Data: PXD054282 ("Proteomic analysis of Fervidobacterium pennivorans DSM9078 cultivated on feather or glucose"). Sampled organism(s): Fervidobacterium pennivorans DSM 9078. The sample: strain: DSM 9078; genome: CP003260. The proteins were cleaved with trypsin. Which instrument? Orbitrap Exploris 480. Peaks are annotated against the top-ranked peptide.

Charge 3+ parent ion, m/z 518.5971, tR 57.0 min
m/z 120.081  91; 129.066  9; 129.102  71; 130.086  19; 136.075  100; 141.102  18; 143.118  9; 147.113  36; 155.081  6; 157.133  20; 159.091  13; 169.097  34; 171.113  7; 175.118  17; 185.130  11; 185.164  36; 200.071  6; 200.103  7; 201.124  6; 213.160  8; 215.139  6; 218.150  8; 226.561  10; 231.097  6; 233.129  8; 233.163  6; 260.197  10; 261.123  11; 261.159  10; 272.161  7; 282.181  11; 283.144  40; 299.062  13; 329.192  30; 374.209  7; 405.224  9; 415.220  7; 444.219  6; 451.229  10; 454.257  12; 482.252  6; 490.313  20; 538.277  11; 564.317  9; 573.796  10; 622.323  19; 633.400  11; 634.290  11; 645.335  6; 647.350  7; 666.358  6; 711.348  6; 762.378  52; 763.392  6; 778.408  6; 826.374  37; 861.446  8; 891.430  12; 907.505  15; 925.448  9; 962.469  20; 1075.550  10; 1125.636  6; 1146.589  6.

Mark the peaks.
175.118	y1
329.192	y3
444.219	y4
634.290	y5
891.430	y7
962.469	y8
1075.550	y9
538.277	y9++
1146.589	y10
573.796	y10++
622.323	y11++
415.220	y11+++
645.335	b6-H2O
283.144	a2
141.102	PA-CO internal
155.081	GP internal
157.133	AL-CO internal
169.097	PA internal
185.130	AL internal
233.129	YP-CO internal
261.123	YP internal
282.181	PAL internal
120.081	imm. F
136.075	imm. Y
159.091	imm. W

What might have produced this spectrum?
FYPALAEKW[Trp->Kynurenin]DGPR (confidence 90%)